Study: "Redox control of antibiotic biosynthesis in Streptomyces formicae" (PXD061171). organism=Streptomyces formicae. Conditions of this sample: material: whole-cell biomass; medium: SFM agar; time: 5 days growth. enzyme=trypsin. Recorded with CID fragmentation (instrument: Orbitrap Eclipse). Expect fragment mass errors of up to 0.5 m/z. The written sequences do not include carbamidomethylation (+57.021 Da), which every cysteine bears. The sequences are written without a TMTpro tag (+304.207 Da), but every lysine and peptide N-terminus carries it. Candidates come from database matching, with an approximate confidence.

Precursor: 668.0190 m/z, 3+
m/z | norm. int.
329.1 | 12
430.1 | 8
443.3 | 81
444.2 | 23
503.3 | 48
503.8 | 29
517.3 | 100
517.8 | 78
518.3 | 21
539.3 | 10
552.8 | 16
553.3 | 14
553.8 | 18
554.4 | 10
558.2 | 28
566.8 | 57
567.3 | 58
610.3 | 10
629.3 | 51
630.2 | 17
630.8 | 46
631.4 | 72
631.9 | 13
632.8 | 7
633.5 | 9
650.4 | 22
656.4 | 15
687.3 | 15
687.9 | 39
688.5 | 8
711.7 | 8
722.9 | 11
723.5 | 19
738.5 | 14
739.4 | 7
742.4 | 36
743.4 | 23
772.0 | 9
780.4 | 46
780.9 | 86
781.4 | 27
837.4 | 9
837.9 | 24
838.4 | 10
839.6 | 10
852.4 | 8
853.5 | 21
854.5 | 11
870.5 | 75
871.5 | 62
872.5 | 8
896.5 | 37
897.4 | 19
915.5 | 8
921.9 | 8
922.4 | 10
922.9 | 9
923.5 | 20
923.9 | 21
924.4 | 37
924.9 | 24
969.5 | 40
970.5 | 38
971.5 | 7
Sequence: YAAQTGHVQIADNPGR, 0.99
Error: -0.1 ppm
Bonds covered: 11 of 15
Observed mass: 2001.035 Da
Stretches of unproven order: Y1-A2, T5-G6, P14-R16
Fragment assignments: 329.1 = y3 | 443.3 = y4 | 558.2 = y5 | 629.3 = y6 | 742.4 = y7 | 870.5 = y8 | 969.5 = y9 | 553.8 = y10++ | 539.3 = b2 | 610.3 = b3 | 738.5 = b4 | 896.5 = b6 | 517.3 = b7++ | 567.3 = b8++ | 630.8 = b9++ | 687.3 = b10++ | 722.9 = b11++ | 780.4 = b12++ | 837.9 = b13++ | 852.4 = y8-H2O | 853.5 = y8-NH3 | 444.2 = y4 M+1 | 630.2 = y6 M+1 | 739.4 = b4 M+1 | 854.5 = y8-NH3 M+1 | 897.4 = b6 M+1